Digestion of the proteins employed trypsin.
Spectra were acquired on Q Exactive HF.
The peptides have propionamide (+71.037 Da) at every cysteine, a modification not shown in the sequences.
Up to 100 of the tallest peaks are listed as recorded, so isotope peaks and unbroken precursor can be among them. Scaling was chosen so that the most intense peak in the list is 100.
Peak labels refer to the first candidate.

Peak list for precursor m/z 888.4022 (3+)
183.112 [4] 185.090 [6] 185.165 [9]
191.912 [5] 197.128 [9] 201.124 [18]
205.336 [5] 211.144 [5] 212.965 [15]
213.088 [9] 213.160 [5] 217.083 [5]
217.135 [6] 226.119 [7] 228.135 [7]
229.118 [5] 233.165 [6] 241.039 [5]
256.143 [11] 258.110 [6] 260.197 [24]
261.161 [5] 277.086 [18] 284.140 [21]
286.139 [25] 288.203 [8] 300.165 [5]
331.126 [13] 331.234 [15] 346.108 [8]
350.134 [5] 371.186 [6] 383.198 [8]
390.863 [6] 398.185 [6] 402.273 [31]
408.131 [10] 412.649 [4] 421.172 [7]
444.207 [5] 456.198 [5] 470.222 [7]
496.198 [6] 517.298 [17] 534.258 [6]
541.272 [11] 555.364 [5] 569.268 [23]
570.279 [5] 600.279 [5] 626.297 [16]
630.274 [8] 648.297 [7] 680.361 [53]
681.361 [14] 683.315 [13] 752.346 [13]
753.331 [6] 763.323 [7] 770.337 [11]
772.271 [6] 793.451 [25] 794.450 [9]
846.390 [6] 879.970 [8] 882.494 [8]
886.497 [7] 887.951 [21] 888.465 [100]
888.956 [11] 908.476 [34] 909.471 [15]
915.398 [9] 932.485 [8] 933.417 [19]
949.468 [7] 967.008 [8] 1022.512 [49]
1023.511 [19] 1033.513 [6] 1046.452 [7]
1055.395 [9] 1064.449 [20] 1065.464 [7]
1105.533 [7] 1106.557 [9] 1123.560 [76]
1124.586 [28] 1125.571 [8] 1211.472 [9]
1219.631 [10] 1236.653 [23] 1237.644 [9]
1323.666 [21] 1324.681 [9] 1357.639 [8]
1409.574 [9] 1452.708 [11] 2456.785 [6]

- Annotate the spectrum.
  - y2, 260.197
- y3, 331.234
- y4, 402.273
- y5, 517.298
- y6, 680.361
- y7, 793.451
- y8, 908.476
- y9, 1022.512
- y10, 1123.560
- y11, 1236.653
- y12, 1323.666
- y13, 1452.708
- b3, 286.139
- b4, 383.198
- b5, 569.268
- b6, 626.297
- b7, 683.315
- b8, 770.337
- b9, 933.417
- b10, 1064.449
- b11, 1211.472
- y10-H2O, 1105.533
- y10-NH3, 1106.557
- y11-NH3, 1219.631
- b8-H2O, 752.346
- b9-H2O, 915.398
- b10-H2O, 1046.452
- b13-H2O, 1409.574
- internal SL-H2O, 183.112
- internal DP-CO, 185.090
- internal SL, 201.124
- internal DP, 213.088
- internal ES, 217.083
- internal DI, 229.118
- internal PW-CO, 256.143
- internal DAA, 258.110
- internal M(+15.99)E, 277.086
- internal PW, 284.140
- internal TND, 331.126
- internal YDA, 350.134
- internal PWGG, 398.185
- internal YDAA, 421.172
- internal LTND, 444.207
- y6 13C, 681.361
- y7 13C, 794.450
- y9 13C, 1023.511

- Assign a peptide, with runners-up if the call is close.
  1. VADPWGGSYMM(+15.99)ESLTNDIYDAALK, 0.95